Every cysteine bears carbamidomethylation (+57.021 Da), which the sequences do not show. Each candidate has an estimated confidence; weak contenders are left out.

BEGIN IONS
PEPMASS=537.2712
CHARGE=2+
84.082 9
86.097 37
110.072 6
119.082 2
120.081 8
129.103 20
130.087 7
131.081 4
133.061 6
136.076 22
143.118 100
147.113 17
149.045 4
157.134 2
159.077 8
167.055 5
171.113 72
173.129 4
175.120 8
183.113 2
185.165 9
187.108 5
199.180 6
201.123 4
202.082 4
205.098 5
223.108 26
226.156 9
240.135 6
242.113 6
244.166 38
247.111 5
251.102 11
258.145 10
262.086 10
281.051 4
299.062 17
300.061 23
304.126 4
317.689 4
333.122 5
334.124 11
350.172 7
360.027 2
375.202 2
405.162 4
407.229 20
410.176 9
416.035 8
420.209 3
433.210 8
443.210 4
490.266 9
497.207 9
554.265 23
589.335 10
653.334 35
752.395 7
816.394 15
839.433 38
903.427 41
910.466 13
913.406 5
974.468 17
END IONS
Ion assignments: 84.082 = imm(K-NH3), 129.103 = y1-H2O+, 130.087 = y1-NH3+, 131.081 = int AS-CO, 136.076 = imm(Y), 143.118 = a2+, 147.113 = y1+, 159.077 = int AS, 171.113 = b2+, 223.108 = int SY-CO, 226.156 = y2-H2O+, 240.135 = b3-H2O+, 244.166 = y2+, 247.111 = int VM[+15.9949], 251.102 = int SY, 258.145 = b3+, 350.172 = int SYV, 407.229 = y3+, 410.176 = int YVM[+15.9949], 443.210 = y7-H2O++, 490.266 = y4-CH4SO+, 497.207 = int SYVM[+15.9949], 554.265 = y4+, 589.335 = y5-CH4SO+, 653.334 = y5+, 752.395 = y6-CH4SO+, 816.394 = y6+, 839.433 = y7-CH4SO+, 903.427 = y7+, 910.466 = y8-CH4SO+, 974.468 = y8+
Likeliest peptide: VASYVM[+15.9949]YPK 0.99
Elemental formula: C50H76N10O14S
Calculated mass: 1072.5263 Da
Error: +1.4 ppm
Intensity explained: 73%
Bond coverage: 8 of 8
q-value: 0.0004
Measured neutral mass: 1072.528 Da
Order taken from the database: none

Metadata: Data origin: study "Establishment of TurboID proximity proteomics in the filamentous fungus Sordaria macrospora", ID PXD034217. The sample was obtained from Sordaria macrospora. The sample: material: mycelium; medium: Sordaria Westergaard's medium with 50 nM biotin and 40 mg/L arginine; time: 4 days growth; treatment: biotin boost 10 µM, 30 min; extract: biotin affinity purification (Strep-Tactin). Digestion of the proteins employed trypsin. What were the spectra measured on? Q Exactive HF. Where isotope peaks gave a fragment's charge, it was converted to its singly charged m/z.